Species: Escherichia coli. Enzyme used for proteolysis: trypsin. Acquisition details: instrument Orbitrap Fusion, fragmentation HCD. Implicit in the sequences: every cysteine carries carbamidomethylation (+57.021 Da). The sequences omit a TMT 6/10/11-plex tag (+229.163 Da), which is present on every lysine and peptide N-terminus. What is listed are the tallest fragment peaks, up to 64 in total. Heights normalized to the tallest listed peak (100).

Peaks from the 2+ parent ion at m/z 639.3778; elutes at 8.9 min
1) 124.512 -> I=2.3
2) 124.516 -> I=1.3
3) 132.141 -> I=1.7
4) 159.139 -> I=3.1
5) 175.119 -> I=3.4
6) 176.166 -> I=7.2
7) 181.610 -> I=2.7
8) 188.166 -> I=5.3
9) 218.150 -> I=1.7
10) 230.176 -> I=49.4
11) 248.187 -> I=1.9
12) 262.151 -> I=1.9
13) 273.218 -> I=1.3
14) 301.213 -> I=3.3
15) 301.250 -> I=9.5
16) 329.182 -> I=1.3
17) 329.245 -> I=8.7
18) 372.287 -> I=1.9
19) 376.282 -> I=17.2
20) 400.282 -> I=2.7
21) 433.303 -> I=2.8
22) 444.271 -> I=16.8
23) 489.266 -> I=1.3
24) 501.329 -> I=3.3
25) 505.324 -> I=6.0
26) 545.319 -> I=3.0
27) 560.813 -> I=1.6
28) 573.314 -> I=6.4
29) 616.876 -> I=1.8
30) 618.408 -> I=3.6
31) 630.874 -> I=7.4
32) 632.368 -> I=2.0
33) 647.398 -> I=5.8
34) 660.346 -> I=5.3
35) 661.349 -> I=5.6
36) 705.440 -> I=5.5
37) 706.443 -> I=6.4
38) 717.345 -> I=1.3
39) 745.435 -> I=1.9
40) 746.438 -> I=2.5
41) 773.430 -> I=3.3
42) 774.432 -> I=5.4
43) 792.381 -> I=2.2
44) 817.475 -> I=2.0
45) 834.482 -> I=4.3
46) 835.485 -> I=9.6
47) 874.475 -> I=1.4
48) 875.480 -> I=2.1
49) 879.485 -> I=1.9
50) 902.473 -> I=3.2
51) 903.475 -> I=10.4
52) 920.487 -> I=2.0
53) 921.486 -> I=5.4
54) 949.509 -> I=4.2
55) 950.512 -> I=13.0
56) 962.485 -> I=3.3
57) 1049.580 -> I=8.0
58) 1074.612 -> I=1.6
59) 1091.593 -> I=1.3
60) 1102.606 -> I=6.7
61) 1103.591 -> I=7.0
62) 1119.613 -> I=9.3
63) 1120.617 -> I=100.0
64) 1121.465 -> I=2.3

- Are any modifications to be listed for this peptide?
  Modifications to report: none.

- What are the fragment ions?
  376.282	y1
505.324	y2
618.408	y3
705.440	y4
834.482	y5
949.509	y6
329.245	b1
444.271	b2
573.314	b3
660.346	b4
773.430	b5
902.473	b6
301.250	a1
545.319	a3
745.435	a5
874.475	a6
630.874	prec-NH3++

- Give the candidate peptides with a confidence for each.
  VDESLEK (0.99)

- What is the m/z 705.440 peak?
  Ion y4 is the peak at m/z 705.440: the last 4 residues (SLEK), charge 1+.

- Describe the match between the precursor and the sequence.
  Error in ppm: +10.2 (calculated m/z 639.3713).

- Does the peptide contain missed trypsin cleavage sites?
  None present.